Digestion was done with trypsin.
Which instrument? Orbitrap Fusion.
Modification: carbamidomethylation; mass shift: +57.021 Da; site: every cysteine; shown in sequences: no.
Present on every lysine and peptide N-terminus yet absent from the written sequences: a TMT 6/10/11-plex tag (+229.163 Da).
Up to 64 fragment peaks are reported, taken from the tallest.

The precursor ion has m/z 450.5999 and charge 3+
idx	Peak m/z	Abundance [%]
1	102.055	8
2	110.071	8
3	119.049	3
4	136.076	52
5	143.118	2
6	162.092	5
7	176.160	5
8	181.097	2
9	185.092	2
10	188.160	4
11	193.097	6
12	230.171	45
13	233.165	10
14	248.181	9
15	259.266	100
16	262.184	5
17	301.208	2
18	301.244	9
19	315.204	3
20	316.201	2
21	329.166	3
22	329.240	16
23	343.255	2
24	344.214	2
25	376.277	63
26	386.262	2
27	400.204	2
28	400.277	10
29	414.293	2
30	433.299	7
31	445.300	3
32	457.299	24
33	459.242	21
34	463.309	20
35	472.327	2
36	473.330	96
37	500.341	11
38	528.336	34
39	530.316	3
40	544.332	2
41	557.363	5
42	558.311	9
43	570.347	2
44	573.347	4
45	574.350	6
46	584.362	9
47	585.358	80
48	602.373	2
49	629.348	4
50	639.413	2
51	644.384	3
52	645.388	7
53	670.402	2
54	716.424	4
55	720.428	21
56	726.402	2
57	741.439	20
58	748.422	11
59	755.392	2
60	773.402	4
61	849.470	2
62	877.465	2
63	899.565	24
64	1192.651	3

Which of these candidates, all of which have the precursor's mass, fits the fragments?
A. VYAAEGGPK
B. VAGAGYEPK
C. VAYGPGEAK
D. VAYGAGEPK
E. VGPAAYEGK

VAGAGYEPK, candidate B. In terms of matched b and y ions, the counts are 5 for A, 10 for B, 3 for C, 7 for D and 4 for E.

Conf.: 99%
Fragment annotation: {"376.28": "y1 +K", "473.33": "y2 +P", "602.37": "y3 +E", "329.24": "b1 +V", "400.28": "b2 +A", "457.30": "b3 +G", "528.34": "b4 +A", "585.36": "b5 +G", "748.42": "b6 +Y", "877.47": "b7 +E", "584.36": "y3-H2O", "301.24": "a1", "500.34": "a4", "557.36": "a5", "720.43": "a6", "849.47": "a7", "102.06": "imm. E", "136.08": "imm. Y", "230.17": "intact tag"}